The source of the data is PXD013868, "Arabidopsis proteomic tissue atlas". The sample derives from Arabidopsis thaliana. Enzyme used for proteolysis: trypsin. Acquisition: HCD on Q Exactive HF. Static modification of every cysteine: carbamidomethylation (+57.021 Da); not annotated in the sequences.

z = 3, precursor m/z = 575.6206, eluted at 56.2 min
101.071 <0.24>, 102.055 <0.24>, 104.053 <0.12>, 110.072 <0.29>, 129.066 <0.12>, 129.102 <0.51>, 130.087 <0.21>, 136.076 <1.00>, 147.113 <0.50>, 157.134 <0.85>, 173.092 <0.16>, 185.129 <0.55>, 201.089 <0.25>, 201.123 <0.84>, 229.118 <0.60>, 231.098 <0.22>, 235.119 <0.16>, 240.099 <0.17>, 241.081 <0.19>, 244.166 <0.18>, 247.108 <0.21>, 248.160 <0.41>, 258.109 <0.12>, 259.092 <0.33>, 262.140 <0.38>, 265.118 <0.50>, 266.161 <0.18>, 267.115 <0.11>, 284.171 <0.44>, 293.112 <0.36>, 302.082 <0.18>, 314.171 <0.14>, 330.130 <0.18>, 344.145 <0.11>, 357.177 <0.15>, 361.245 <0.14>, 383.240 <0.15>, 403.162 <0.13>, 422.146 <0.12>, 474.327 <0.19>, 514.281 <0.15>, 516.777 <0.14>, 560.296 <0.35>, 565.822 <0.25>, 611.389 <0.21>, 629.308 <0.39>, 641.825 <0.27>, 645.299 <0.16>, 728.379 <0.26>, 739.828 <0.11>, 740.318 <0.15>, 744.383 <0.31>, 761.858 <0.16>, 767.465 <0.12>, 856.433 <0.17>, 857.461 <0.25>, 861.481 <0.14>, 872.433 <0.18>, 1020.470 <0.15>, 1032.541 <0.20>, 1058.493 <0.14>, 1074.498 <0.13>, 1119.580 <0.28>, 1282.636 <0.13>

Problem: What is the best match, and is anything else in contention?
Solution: LAEEYSGNSYHLITK (prob. 99%)

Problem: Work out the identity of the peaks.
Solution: 102.055 -> Imm-E, 110.072 -> Imm-H, 129.102 -> y(1)-H2O, 130.087 -> y(1)-NH3, 136.076 -> Imm-Y, 147.113 -> y(1), 157.134 -> a(2), 185.129 -> b(2), 248.160 -> y(2), 314.171 -> b(3), 330.130 -> int AEE, 361.245 -> y(3), 474.327 -> y(4), 516.777 -> y(9)(2+), 560.296 -> y(10)(2+), 611.389 -> y(5), 641.825 -> y(11)(2+), 761.858 -> y(13)-H2O(2+), 861.481 -> y(7), 1032.541 -> y(9), 1119.580 -> y(10), 1282.636 -> y(11)
Probable second peptide in the scan: VEQYM[Oxidation]DSGAVDMVHK (3+), giving 229.118 -> b(2), 284.171 -> y(2), 357.177 -> b(3), 383.240 -> y(3), 514.281 -> y(4), 629.308 -> y(5), 728.379 -> y(6), 856.433 -> y(8), 1058.493 -> y(10)